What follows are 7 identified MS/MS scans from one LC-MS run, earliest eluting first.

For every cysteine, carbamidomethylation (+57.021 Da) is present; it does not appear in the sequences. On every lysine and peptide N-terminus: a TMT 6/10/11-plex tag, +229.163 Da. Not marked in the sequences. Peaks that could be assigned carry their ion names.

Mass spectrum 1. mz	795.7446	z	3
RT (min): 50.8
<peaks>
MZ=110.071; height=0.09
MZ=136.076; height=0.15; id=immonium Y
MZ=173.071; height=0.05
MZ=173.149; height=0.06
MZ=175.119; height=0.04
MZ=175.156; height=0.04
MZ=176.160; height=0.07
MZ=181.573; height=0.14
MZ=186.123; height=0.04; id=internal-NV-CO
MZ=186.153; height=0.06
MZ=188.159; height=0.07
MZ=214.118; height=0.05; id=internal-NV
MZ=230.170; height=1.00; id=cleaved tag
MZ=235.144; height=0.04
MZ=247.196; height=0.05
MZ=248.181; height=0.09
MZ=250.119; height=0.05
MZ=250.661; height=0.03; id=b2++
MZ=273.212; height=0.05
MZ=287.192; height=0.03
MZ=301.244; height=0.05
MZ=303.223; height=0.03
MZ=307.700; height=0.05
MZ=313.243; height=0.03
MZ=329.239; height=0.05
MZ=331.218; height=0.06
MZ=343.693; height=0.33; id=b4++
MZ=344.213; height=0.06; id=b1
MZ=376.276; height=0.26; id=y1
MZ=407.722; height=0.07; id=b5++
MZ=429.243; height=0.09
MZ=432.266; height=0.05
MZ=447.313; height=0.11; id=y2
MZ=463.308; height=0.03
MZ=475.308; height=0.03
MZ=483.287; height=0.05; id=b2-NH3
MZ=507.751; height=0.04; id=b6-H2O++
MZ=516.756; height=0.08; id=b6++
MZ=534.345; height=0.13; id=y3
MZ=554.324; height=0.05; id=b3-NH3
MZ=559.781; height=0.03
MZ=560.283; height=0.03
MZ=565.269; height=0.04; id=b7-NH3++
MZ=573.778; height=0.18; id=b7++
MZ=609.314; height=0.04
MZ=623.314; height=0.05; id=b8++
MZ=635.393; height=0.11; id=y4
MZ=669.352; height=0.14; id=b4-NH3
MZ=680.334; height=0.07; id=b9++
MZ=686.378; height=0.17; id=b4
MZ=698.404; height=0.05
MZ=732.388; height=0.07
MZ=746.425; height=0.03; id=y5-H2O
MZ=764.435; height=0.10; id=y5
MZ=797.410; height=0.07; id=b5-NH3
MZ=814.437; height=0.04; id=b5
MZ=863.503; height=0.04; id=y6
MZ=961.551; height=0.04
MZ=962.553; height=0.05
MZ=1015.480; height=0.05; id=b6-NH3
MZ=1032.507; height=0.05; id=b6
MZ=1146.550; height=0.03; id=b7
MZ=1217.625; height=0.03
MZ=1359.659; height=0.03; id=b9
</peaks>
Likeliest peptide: NRADQW(diox)NVNYVETSAK
Estimated probability: 90%
Formula: C97[13C]8H163N27[15N]2O34
Intensity explained: 68%
Backbone bonds with an ion: 14 of 15
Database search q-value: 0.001

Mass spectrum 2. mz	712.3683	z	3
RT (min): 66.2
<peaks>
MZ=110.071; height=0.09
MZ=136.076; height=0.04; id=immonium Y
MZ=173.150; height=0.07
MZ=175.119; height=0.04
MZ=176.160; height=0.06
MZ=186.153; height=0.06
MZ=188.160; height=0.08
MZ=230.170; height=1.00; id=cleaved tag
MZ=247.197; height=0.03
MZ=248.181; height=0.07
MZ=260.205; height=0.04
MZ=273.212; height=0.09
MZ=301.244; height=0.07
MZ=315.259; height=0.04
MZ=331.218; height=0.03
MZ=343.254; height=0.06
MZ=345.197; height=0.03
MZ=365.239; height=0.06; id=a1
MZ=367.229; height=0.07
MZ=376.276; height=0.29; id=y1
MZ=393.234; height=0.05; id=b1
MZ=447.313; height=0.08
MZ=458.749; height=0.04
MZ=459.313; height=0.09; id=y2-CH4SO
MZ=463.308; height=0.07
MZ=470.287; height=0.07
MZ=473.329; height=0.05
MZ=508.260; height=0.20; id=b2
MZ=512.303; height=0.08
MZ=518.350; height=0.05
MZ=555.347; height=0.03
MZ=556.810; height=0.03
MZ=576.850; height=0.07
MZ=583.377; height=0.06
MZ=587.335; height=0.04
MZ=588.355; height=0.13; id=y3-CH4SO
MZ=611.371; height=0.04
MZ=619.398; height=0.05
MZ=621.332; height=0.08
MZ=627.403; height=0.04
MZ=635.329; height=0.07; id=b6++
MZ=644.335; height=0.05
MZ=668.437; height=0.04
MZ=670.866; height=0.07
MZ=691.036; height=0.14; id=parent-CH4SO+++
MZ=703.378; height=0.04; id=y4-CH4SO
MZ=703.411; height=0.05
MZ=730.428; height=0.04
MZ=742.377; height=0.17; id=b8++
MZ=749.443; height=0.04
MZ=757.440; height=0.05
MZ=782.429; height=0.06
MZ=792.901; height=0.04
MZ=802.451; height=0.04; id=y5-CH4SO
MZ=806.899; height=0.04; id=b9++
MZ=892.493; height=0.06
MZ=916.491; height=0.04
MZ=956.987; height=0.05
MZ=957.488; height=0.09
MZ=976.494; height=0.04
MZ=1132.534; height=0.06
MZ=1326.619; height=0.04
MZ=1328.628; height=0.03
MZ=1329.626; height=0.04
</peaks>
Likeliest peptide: YDGKW(diox)EVDEM(ox)K
Estimated probability: 85%
Formula: C86[13C]12H150N17[15N]3O30S
Intensity explained: 47%
Backbone bonds with an ion: 6 of 10
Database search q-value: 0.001

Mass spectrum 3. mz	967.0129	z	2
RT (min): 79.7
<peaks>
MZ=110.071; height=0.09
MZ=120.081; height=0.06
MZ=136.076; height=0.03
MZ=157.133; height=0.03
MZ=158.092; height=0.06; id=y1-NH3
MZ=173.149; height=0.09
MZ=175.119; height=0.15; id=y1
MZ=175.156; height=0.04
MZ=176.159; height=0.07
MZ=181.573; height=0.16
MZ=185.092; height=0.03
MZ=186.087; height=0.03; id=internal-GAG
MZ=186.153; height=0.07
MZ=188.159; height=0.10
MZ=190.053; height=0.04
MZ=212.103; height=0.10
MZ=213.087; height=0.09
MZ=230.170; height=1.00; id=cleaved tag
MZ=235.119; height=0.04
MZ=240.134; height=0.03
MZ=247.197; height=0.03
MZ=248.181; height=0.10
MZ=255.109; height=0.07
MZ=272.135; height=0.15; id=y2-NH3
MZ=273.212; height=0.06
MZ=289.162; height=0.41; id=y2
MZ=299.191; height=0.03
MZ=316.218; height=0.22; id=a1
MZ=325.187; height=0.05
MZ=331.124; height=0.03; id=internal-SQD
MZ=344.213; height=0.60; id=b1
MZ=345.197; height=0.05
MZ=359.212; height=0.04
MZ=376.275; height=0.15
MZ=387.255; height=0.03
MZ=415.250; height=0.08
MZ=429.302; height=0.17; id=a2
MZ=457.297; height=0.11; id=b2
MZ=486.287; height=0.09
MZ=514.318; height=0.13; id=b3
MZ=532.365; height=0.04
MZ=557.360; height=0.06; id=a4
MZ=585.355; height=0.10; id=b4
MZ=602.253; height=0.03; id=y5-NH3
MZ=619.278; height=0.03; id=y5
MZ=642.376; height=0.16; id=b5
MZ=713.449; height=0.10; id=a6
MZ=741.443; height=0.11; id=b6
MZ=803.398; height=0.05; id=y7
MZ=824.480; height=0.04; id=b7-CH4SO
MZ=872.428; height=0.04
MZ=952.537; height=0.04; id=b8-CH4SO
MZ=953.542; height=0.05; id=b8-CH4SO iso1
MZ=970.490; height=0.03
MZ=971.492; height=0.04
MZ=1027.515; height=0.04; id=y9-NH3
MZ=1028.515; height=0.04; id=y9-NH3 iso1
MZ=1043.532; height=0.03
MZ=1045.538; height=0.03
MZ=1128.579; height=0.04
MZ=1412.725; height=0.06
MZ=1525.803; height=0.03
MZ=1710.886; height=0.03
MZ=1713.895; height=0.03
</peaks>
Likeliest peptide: NIGAGVM(ox)QIAISQDNR as its M+1 isotope
Estimated probability: 99%
Formula: C77[13C]4H139N24[15N]O27S
Intensity explained: 63%
Backbone bonds with an ion: 10 of 15
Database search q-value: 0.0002

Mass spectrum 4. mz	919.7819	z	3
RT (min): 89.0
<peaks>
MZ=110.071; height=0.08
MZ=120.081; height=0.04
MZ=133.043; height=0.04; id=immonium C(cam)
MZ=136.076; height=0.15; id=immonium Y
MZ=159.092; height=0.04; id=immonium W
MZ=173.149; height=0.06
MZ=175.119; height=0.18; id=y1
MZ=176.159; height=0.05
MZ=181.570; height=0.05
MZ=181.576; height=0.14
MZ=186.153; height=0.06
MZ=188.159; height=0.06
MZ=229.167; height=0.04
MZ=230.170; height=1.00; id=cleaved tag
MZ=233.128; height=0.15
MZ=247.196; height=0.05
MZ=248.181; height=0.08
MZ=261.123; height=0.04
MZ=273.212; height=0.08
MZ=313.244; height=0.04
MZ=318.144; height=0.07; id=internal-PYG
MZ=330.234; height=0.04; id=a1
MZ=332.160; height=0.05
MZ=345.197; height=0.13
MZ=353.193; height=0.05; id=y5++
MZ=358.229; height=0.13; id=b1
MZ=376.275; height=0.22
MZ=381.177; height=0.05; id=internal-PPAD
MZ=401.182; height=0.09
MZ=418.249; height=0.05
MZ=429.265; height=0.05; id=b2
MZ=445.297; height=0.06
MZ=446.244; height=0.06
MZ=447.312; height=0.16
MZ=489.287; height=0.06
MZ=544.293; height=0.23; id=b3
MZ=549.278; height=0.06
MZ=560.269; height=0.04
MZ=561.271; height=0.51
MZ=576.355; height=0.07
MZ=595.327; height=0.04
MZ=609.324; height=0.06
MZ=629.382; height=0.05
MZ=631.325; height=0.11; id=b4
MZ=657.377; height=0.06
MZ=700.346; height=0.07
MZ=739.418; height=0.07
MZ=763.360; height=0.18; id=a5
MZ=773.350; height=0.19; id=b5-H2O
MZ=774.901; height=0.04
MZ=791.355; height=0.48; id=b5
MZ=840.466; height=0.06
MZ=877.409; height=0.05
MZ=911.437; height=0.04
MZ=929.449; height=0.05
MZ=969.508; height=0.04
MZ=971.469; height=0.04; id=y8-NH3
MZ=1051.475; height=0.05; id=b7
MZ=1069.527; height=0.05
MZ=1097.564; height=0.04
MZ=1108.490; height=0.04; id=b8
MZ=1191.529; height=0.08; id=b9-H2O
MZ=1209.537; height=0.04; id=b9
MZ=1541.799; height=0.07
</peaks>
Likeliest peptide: QADSCPYGTVYLSPPADTSWRR as its M+1 isotope
Estimated probability: 90%
Formula: C118[13C]4H183N32[15N]O38S
Intensity explained: 49%
Backbone bonds with an ion: 10 of 21
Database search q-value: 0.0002

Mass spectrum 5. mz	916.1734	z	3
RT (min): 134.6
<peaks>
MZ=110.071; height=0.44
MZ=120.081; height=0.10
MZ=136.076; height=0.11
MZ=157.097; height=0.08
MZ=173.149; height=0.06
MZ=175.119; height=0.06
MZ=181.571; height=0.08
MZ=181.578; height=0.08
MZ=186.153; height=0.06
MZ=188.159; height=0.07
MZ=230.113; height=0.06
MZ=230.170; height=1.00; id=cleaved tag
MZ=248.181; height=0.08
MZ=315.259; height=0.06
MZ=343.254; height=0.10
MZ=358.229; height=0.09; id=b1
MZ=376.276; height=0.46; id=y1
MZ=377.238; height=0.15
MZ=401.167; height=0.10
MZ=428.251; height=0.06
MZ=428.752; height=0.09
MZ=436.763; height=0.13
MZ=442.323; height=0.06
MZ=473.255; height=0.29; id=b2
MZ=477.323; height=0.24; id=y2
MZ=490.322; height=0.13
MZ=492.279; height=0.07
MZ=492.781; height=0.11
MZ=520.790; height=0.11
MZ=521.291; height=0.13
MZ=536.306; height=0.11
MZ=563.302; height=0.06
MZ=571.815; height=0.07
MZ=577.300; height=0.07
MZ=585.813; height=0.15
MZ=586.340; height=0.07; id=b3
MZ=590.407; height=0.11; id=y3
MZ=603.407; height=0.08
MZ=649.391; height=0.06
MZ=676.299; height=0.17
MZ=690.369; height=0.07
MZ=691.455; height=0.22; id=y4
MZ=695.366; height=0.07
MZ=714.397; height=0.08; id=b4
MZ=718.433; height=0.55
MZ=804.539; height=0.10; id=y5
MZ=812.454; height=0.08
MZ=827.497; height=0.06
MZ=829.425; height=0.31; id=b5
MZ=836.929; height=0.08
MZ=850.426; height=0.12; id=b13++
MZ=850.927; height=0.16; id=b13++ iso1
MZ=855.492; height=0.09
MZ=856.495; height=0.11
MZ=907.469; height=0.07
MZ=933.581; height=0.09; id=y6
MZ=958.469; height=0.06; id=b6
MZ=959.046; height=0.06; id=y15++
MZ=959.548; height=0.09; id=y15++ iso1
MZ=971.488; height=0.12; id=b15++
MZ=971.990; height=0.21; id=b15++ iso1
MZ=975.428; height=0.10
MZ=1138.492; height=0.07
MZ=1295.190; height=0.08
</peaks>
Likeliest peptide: QDLQDERDSLAAQLEITLTK as its M+1 isotope
Estimated probability: 99%
Formula: C112[13C]8H203N29[15N]2O41
Intensity explained: 45%
Backbone bonds with an ion: 13 of 19
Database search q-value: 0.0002

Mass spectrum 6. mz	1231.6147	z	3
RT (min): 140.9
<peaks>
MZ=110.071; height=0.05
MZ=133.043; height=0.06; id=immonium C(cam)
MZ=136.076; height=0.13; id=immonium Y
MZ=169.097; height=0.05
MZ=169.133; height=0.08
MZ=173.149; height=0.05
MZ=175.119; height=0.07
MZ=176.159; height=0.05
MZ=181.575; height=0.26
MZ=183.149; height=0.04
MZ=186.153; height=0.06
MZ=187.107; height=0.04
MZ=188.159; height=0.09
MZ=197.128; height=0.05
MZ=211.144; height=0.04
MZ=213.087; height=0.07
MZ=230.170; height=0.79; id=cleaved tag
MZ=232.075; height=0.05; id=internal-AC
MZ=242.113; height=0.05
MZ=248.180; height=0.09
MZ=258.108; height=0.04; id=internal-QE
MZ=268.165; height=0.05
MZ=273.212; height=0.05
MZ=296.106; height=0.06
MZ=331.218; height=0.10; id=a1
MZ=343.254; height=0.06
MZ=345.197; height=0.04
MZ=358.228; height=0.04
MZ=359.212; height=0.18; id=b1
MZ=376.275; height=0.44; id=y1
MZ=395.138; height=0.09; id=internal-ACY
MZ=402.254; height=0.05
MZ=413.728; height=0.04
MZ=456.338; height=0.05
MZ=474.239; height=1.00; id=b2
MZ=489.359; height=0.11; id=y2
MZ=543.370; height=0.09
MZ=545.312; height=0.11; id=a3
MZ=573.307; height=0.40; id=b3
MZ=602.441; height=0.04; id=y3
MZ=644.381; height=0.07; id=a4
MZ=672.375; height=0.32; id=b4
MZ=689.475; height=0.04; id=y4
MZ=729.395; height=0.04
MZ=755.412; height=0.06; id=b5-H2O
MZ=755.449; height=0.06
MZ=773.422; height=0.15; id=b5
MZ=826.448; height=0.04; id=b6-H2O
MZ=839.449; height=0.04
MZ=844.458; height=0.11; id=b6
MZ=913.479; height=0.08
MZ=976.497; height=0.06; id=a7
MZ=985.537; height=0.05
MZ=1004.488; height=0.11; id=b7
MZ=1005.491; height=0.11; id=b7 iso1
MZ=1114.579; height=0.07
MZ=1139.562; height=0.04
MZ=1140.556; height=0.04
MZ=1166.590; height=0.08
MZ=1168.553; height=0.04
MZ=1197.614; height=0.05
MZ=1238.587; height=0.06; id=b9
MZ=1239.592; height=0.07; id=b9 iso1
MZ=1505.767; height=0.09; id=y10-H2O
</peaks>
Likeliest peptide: EDVVTACYALM(ox)ELGIQECTRCEQSLLK as its M+2 isotope
Estimated probability: 90%
Formula: C150[13C]8H262N38[15N]2O52S4
Intensity explained: 68%
Backbone bonds with an ion: 12 of 26
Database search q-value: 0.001

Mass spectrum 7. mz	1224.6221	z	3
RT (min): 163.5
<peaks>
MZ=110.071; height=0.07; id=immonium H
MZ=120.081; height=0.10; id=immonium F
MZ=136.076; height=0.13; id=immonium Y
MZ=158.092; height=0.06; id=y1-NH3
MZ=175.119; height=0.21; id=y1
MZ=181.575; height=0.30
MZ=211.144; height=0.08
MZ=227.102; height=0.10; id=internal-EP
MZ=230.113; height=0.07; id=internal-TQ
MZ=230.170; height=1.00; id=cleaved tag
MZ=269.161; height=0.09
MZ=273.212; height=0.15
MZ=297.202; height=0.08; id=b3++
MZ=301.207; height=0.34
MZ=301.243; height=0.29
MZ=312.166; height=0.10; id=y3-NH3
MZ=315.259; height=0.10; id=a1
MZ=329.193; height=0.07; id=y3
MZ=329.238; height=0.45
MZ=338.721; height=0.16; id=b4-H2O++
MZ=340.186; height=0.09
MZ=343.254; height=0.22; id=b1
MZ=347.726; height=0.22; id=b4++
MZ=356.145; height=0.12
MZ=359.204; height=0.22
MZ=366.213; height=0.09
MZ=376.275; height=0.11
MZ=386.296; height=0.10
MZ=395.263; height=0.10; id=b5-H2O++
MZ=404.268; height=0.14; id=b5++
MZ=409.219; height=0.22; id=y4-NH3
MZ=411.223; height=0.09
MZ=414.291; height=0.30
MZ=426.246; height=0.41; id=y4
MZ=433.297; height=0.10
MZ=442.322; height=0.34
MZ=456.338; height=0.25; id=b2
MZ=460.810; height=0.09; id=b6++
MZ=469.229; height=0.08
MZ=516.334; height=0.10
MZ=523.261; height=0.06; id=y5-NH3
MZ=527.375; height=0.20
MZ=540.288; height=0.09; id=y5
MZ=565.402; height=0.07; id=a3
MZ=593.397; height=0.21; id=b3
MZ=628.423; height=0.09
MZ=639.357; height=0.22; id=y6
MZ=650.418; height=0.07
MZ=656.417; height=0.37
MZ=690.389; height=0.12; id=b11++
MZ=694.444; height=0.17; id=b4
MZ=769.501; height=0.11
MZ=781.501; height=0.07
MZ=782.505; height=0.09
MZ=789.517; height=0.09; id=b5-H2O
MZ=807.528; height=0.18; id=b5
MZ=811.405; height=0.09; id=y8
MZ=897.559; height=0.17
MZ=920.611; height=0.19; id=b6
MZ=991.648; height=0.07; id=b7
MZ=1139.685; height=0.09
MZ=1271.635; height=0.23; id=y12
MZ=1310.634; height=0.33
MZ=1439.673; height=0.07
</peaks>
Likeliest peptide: ILHTLLASGEDALDFTQESEPSYIGDVNPPGR as its M+1 isotope
Estimated probability: 90%
Formula: C159[13C]4H253N40[15N]O55
Intensity explained: 53%
Backbone bonds with an ion: 15 of 31
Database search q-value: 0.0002

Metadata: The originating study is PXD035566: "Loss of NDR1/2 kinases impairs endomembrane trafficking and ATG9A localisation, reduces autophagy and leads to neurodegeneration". Sample: Mus musculus. Recorded for this sample: strain: C57BL/6J background; material: hippocampus; time: postnatal day 20; extract: total proteome (phospho-enrichment flow-through), high-pH reversed-phase fraction; tmt mix: 5 control and 5 Ndr1/2 double knockout hippocampi; fraction: high-pH fraction 4. Peptides were produced with trypsin as the protease. MS/MS on Orbitrap Eclipse, fragmentation by HCD.